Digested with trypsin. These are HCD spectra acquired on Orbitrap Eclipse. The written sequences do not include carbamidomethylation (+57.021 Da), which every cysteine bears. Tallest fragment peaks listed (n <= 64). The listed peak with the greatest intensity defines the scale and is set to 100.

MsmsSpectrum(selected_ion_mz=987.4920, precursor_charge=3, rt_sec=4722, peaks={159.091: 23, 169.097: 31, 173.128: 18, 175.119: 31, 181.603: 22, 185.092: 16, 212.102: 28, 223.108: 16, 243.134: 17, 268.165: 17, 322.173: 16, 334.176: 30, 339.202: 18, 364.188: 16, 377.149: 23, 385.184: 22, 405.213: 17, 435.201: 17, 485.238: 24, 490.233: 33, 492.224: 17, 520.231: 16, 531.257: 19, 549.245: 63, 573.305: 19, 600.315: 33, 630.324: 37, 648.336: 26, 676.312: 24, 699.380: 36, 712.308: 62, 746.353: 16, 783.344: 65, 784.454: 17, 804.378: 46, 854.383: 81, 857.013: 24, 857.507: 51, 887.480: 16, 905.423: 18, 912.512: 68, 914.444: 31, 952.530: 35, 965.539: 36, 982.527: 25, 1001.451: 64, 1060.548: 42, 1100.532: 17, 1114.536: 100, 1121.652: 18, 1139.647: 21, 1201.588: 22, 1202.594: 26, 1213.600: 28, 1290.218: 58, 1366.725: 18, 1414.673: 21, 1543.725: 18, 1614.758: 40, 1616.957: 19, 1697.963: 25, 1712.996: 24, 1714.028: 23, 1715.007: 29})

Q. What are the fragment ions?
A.
  435.201 y3 +CQK
  492.224 y4 +G
  549.245 y5 +G
  712.308 y6 +Y
  783.344 y7 +A
  854.383 y8 +A
  1001.451 y9 +F
  1114.536 y10 +L
  1213.600 y11 +V
  1414.673 y13 +NS
  1543.725 y14 +E
  1614.758 y15 +A
  914.444 y17 2+ +NV
  334.176 b3 +GLY
  405.213 b4 +A
  648.336 b7 +GSV
  531.257 b6-H2O
  630.324 b7-H2O
  268.165 internal VPA
  600.315 internal PAVFAN

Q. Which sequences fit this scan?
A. GLYAGSVPAVFANVAENSVLFAAYGGCQK
How sure: almost certain, 99%

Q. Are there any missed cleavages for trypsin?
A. None were missed.

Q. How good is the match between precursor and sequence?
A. Compared with the calculated m/z (987.4919), the error amounts to +0.1 ppm.

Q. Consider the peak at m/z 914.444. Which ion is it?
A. The ion at m/z 914.444 is y17 2+, corresponding to the last 17 residues (NVAENSVLFAAYGGCQK), charge 2+.

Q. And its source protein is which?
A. FI24221p1 (CG1628-RB, X4Z298), residues 273 to 301 (not unique: other genes encoding it, 2).